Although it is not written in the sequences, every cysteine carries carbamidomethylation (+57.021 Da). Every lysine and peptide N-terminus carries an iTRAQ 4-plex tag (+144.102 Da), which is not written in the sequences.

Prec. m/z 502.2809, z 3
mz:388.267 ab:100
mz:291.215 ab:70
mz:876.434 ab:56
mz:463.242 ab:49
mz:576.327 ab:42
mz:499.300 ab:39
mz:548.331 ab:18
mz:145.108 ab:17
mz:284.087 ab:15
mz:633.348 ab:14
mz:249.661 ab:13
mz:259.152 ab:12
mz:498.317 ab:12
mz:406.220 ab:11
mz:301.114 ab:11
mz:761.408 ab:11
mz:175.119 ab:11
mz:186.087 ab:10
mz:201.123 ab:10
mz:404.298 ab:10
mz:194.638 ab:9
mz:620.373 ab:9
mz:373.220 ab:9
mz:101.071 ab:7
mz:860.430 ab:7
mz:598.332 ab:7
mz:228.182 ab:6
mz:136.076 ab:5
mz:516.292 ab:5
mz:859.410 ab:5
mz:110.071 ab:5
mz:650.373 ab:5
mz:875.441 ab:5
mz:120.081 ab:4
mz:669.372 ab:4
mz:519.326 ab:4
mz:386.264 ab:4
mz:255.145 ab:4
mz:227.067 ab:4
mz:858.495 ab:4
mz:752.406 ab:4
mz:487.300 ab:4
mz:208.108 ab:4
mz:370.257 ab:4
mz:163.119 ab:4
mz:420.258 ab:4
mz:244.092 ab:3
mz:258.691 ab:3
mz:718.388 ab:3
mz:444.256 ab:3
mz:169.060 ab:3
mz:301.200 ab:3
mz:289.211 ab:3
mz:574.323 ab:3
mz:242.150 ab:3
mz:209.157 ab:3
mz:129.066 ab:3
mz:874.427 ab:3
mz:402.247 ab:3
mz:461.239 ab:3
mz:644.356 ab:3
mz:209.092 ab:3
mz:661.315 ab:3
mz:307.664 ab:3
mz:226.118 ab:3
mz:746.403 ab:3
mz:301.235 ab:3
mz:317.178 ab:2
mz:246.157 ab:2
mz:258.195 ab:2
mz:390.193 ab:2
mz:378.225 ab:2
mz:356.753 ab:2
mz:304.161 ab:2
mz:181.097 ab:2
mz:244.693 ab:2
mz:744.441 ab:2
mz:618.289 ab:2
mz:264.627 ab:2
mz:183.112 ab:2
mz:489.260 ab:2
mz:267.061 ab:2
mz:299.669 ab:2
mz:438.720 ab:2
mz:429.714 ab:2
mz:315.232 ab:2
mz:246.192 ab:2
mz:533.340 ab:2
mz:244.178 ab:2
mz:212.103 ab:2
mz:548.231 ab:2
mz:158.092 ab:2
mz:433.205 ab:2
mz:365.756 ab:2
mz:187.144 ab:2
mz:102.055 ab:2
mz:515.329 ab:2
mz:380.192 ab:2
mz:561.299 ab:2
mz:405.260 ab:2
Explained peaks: 291.215: y1 +K, 388.267: y2 +P, 194.638: y2^2+, 744.441: y5 +DIQ, 259.152: b1 +N, 406.220: b2 +F, 463.242: b3 +G, 576.327: b4 +I, 633.348: b5 +G, 761.408: b6 +Q, 876.434: b7 +D, 370.257: y2-H2O, 498.317: y3-H2O, 499.300: y3-NH3, 859.410: b7-NH3, 378.225: a2, 548.331: a4, 158.092: int(GQ-CO), 186.087: int(GQ), 226.118: int(QP), 242.150: int(IQ), 244.092: int(QD), 301.114: int(GQD), 101.071: imm. Q, 120.081: imm. F, 145.108: cleaved tag
Match: NFGIGQDIQPK
Confidence in the match: 99%
Other candidates: none found
Modifications: only the fixed ones; Chemical formula: C62[13C]6H109N17[15N]2O19; Calculated monoisotopic mass: 1503.8289 Da; Explained intensity: 65%; Bond coverage: 9 of 10; Protein match: Large ribosomal subunit protein eL8 (Rpl7a, P12970); Protein positions: 38-48; Organism: Mus musculus; Neutral mass: 1503.821 Da; Stretches of unproven order: I8-Q9

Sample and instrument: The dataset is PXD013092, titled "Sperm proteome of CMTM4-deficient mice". The material is from Mus musculus. The proteins were cleaved with trypsin. Measurements were performed with Q Exactive as the instrument.